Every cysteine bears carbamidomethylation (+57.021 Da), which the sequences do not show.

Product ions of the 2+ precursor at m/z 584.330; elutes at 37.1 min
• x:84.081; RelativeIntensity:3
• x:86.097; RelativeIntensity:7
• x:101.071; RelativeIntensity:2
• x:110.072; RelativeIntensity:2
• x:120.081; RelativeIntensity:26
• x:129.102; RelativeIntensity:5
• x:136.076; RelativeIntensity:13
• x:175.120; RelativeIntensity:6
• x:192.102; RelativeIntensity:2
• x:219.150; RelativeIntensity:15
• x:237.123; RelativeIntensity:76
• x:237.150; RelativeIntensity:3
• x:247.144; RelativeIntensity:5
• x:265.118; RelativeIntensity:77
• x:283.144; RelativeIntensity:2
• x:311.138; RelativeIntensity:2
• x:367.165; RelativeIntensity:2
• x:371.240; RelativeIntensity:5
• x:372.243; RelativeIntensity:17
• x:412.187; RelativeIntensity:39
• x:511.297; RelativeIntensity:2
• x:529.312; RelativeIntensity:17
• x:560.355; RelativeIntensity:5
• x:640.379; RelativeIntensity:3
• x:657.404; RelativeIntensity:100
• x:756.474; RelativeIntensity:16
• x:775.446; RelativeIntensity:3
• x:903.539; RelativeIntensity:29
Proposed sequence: TYFVPSLGRK, highly likely, 90%
Modifications: none; Molecular formula: C55H86N14O14; Explained intensity: 88%; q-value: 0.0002; Protein: 50S ribosomal protein L28 (rpmB, A0ACD4B566); Residues: 37-46; Stretches of unproven order: T1-Y2, S6-K10
Interpreted peaks: y5 560.355, y6 657.404, y7 756.474, y8 903.539, b2 265.118, b3 412.187, y1-H2O 129.102, y6-NH3 640.379, a2 237.123, int(FV-CO) 219.150, int(FV) 247.144, int(YF-CO) 283.144, int(YF) 311.138, int(PSLGR) 511.297, imm. K-NH3 84.081, imm. L/I 86.097, imm. F 120.081, imm. Y 136.076

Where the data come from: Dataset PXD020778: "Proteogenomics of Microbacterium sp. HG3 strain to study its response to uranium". Sample species: Microbacterium sp. Sample conditions: strain: HG3. The protease used was trypsin. Data were collected on Q Exactive HF.